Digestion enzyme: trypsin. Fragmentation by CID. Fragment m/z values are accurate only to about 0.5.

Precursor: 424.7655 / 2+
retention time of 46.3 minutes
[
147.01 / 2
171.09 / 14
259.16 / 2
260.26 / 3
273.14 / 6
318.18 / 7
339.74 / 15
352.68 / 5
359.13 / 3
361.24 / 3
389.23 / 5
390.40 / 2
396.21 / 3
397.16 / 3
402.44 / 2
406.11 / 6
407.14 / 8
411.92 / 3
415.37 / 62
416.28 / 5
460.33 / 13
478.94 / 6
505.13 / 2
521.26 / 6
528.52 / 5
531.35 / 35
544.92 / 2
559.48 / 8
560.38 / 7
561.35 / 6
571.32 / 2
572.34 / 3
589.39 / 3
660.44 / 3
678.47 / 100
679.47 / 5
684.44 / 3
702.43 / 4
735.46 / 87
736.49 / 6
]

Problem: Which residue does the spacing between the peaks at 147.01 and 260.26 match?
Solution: The match is leucine or isoleucine (L/I): gap 113.25, residue mass 113.08.

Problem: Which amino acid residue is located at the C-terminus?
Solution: K, lysine.

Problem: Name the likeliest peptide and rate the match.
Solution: IGFATVLK (confidence 0.99)

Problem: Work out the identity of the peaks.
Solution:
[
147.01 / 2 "y1"
171.09 / 14 "b2"
259.16 / 2 "?"
260.26 / 3 "y2"
273.14 / 6 "?"
318.18 / 7 "b3"
339.74 / 15 "y6 2+"
352.68 / 5 "?"
359.13 / 3 "?"
361.24 / 3 "a4"
389.23 / 5 "b4"
390.40 / 2 "?"
396.21 / 3 "?"
397.16 / 3 "?"
402.44 / 2 "?"
406.11 / 6 "?"
407.14 / 8 "?"
411.92 / 3 "?"
415.37 / 62 "p-H2O 2+"
416.28 / 5 "?"
460.33 / 13 "y4"
478.94 / 6 "?"
505.13 / 2 "?"
521.26 / 6 "?"
528.52 / 5 "?"
531.35 / 35 "y5"
544.92 / 2 "?"
559.48 / 8 "?"
560.38 / 7 "?"
561.35 / 6 "?"
571.32 / 2 "b6-H2O"
572.34 / 3 "?"
589.39 / 3 "b6"
660.44 / 3 "y6-H2O"
678.47 / 100 "y6"
679.47 / 5 "y6 isotope"
684.44 / 3 "b7-H2O"
702.43 / 4 "b7"
735.46 / 87 "y7"
736.49 / 6 "y7 isotope"
]

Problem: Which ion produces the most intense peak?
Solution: The peak at m/z 678.47 is y6: the last 6 residues (FATVLK), charge 1+.

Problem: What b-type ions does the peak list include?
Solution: b2, b3, b4, b6 and b7.

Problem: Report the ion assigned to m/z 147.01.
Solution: Ion: y1. m/z: 147.01. Corresponds to the last residue (K), charge 1+.